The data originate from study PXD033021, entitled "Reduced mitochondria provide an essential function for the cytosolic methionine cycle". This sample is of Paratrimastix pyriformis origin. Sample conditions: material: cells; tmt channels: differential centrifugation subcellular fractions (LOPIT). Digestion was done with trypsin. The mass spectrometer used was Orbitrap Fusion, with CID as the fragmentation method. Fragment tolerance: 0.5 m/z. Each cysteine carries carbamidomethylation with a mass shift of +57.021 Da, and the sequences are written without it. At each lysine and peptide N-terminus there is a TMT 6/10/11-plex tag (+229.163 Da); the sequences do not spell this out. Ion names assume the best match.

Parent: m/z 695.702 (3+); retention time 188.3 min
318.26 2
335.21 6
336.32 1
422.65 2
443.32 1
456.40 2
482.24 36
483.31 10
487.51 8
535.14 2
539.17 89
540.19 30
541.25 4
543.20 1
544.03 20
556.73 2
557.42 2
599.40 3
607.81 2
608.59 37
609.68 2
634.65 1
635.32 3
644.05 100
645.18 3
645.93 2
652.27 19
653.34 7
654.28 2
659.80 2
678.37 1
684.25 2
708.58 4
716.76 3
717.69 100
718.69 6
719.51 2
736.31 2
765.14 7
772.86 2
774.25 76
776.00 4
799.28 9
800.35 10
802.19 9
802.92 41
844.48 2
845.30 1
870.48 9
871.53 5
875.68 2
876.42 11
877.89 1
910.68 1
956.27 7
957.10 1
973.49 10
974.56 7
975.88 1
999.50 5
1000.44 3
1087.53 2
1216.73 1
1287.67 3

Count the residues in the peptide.
The peptide has 16 residues.

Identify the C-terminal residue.
It is arginine (R).

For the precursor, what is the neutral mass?
2084.084 Da [(m/z − 1.00728) × 3].

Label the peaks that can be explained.
- y2, 335.21
- y3, 482.24
- y4, 539.17
- y5, 652.27
- y6, 799.28
- y7, 870.48
- y8, 999.50
- b7, 973.49
- b7 2+, 487.51
- b8 2+, 544.03
- b9 2+, 608.59
- b10 2+, 644.05
- b11 2+, 717.69
- b12 2+, 774.25
- b13 2+, 802.92
- b14 2+, 876.42
- b9-H2O 2+, 599.40
- b11-H2O 2+, 708.58
- y3 13C, 483.31
- y4 13C, 540.19
- y5 13C, 653.34
- y7 13C, 871.53
- b7 13C, 974.56
- y8 13C, 1000.44

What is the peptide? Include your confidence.
1. LITSEAELEAFLGFCR - confident

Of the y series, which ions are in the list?
y2, y3, y4, y5, y6, y7 and y8.

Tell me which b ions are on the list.
b7, b8, b9, b10, b11, b12, b13 and b14.